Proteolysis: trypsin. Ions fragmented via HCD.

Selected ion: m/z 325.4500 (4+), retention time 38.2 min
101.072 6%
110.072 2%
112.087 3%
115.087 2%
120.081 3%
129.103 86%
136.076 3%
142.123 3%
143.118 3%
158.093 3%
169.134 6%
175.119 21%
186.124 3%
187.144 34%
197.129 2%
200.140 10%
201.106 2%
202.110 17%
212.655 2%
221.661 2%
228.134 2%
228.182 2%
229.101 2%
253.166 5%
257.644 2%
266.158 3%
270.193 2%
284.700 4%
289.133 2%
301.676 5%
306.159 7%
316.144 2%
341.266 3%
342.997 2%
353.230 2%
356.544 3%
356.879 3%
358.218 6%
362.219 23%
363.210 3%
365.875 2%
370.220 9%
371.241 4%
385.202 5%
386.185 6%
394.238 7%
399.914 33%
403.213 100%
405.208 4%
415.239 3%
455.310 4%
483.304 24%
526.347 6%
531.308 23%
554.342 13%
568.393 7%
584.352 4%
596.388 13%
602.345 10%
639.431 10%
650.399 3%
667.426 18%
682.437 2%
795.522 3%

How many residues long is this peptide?
Length: 11 residues.

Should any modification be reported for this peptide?
No modifications to list.

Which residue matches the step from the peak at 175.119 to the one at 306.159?
The spacing of 131.040 matches methionine (M), whose residue mass is 131.040.

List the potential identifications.
TIRVNLAKPMR, secure, 99%

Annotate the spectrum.
Imm-R-NH3: 112.087
y1-NH3: 158.093
y1: 175.119
b3++: 186.124
a2: 187.144
b2-H2O: 197.129
internal AK: 200.140
internal PM-CO: 201.106
y3++: 202.110
internal NL: 228.134
internal PM: 229.101
y4-NH3++: 257.644
y4++: 266.158
internal IR: 270.193
y2-NH3: 289.133
y5++: 301.676
y2: 306.159
b3-H2O: 353.230
y6++: 358.218
y9+++: 362.219
internal RVN: 370.220
b3: 371.241
y3-H2O: 385.202
y3-NH3: 386.185
y10+++: 399.914
y3: 403.213
y7++: 415.239
internal IRVN: 483.304
y4: 531.308
b5: 584.352
y5: 602.345

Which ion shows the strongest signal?
What appears at m/z 403.213 is y3, namely the last 3 residues (PMR), charge 1+.